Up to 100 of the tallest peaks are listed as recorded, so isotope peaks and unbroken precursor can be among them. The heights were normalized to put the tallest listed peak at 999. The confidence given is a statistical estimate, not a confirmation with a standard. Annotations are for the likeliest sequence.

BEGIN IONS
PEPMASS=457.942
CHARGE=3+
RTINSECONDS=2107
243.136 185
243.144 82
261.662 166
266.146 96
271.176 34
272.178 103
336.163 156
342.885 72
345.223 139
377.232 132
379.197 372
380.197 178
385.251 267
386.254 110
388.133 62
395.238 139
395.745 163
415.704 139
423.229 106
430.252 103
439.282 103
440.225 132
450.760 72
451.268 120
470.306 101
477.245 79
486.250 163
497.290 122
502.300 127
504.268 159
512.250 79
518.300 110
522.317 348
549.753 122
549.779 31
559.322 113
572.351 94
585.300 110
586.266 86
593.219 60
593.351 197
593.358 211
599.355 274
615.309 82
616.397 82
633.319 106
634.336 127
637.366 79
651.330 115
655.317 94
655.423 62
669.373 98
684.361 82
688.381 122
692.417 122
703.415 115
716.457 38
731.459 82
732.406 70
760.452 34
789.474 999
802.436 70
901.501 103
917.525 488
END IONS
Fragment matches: y3 385.251, y4 522.317, y4++ 261.662, y5 593.351, y6 692.417, y7 789.474, y7++ 395.238, y8 917.525, y10++ 572.351, b11++ 599.355, y8-NH3++ 450.760, y3 M+1 386.254
Call: VELIQPVAHLPR (confident)
Formula: C63H106N18O16
Calculated monoisotopic mass: 1370.8034 Da
Share of listed intensity explained: 36%
Backbone bonds with an ion: 8 of 11
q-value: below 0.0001
Source protein: Serine/threonine protein kinase (BruAb1_1407, Q57C97)
Residues: 292-303

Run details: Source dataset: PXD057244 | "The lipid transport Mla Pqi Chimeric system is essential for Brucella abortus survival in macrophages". Species sampled: Brucella abortus. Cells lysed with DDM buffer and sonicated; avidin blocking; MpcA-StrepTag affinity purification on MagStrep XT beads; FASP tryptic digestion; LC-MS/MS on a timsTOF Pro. Conditions of this sample: material: cell lysate; extract: Strep-tag affinity pull-down of MpcA (MagStrep XT beads). Proteins were digested with trypsin. Instrument | timsTOF Pro.